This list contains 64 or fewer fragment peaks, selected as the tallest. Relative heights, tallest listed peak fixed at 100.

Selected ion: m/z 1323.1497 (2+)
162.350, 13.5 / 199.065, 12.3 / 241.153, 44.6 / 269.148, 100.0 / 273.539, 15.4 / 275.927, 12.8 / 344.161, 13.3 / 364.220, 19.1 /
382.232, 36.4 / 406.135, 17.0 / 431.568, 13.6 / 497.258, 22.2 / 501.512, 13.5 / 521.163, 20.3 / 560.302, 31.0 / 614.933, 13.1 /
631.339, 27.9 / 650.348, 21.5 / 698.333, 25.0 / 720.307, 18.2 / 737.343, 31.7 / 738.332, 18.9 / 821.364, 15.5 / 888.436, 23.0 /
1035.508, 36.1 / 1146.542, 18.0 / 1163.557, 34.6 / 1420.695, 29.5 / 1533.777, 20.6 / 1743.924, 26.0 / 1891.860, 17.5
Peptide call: (+26)-ELIDNSGM(ox)PILSAVQFQEAADQVK
Estimated confidence: 90%
Mods: an acetaldehyde adduct on the N-terminus and oxidation on M8
Theoretical neutral mass: 2644.3054 Da
Bond coverage: 12 of 23
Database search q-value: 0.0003
Source protein: Succinate--CoA ligase [ADP-forming] subunit beta (sucC, A5FHX8)
Residues: 370-393
Protein's organism: Flavobacterium johnsoniae
Measured neutral mass: 2644.285 Da
Order not fixed by the main ion series: E1-L2, N5-S6, G7-M8, P9-I10, S12-V14, Q17-E18, A20-K24
Peaks accounted for: [(241.153, "a2"), (269.148, "b2"), (364.220, "b3-H2O"), (382.232, "b3"), (406.135, "internal NSGM(ox)"), (497.258, "b4"), (560.302, "y5"), (631.339, "y6"), (698.333, "b6"), (737.343, "b7-H2O"), (738.332, "b7-NH3"), (888.436, "y8"), (1035.508, "y9"), (1146.542, "y10-NH3"), (1163.557, "y10"), (1420.695, "y13"), (1533.777, "y14"), (1743.924, "y16")]

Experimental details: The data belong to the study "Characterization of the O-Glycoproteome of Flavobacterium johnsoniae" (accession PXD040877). Species of origin: Flavobacterium johnsoniae UW101. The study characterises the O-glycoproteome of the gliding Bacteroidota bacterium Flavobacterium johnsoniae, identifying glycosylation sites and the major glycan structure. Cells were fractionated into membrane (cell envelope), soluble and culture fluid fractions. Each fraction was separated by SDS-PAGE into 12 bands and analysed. Conditions of this sample: strain: UW101; material: soluble fraction; extract: SDS-PAGE gel bands, trypsin digest. Digestion was done with trypsin. Which instrument? Orbitrap Fusion Lumos.